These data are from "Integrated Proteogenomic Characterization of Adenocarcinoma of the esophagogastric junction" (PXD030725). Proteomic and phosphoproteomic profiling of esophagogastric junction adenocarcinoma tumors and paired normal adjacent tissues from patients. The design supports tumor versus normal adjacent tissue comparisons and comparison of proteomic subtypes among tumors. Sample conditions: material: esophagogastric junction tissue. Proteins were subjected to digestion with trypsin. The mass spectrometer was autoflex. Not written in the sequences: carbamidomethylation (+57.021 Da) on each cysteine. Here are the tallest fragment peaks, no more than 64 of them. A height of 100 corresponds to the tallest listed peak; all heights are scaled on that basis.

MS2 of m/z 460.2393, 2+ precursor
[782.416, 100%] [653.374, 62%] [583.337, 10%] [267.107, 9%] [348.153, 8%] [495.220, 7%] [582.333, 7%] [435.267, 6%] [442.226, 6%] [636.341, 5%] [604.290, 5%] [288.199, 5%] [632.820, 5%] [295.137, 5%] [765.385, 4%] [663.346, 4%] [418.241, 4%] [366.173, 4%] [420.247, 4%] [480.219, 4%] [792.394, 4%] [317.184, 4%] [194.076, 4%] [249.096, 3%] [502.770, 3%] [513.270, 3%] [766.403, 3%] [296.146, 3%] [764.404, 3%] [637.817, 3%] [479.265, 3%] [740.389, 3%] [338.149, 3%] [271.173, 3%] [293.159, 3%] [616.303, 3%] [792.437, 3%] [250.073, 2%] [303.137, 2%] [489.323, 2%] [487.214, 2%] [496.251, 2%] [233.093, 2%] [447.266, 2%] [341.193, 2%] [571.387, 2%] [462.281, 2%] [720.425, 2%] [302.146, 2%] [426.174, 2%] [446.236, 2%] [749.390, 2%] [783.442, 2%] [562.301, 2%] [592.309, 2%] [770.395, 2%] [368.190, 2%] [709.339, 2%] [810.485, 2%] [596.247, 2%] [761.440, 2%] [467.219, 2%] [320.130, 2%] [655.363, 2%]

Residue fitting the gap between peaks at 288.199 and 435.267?
For a gap of 147.068, the match is phenylalanine (F), with residue mass 147.068.

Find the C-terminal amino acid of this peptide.
R, arginine.

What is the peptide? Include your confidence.
HEAFFIR
Posterior probability: 0.99
Other possibilities: nothing close

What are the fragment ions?
b2-H2O (249.096) | b2 (267.107) | y2-NH3 (271.173) | y2 (288.199) | b3-H2O (320.130) | b3 (338.149) | internal EAF (348.153) | y3-NH3 (418.241) | y3 (435.267) | internal AFFI (479.265) | internal EAFF (495.220) | y4 (582.333) | y5-NH3 (636.341) | y5 (653.374) | y6-H2O (764.404) | y6-NH3 (765.385) | y6 (782.416)

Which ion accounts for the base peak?
You are looking at y6 at m/z 782.416, which corresponds to the last 6 residues (EAFFIR), charge 1+.

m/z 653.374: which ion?
The peak at m/z 653.374 is the ion y5, which here means the last 5 residues (AFFIR), charge 1+.